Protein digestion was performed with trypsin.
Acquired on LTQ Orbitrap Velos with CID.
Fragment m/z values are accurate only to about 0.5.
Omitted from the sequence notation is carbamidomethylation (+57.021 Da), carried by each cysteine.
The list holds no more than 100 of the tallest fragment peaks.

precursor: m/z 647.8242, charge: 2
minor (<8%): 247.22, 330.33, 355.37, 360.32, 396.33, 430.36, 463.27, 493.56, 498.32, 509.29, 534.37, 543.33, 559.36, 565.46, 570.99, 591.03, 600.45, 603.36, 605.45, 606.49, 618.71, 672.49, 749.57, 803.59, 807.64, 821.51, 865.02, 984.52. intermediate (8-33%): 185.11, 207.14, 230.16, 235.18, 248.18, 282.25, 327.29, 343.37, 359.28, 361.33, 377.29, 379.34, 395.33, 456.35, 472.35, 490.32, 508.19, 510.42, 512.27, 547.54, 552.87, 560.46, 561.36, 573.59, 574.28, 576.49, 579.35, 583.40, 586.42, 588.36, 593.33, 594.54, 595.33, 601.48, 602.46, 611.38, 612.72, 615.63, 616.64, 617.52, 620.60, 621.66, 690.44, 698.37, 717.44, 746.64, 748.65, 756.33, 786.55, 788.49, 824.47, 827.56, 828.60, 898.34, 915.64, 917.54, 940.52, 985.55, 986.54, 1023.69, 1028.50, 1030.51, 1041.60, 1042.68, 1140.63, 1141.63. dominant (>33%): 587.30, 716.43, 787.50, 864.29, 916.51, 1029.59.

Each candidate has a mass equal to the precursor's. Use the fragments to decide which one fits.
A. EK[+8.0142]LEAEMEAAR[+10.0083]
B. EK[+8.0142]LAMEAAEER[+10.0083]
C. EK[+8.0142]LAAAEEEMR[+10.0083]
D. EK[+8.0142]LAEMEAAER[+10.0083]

EK[+8.0142]LEAEMEAAR[+10.0083], choice A.

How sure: 99%
Assigned peaks: 185.11 y1, 248.18 b2-H2O, 327.29 y3, 361.33 b3-H2O, 379.34 b3, 456.35 y4, 490.32 b4-H2O, 561.36 b5-H2O, 579.35 b5, 583.40 y10²⁺, 587.30 y5, 588.36 y5 13C, 690.44 b6-H2O, 698.37 y6-H2O, 716.43 y6, 717.44 y6 13C, 787.50 y7, 788.49 y7 13C, 821.51 b7-H2O, 916.51 y8, 917.54 y8 13C, 1029.59 y9, 1030.51 y9 13C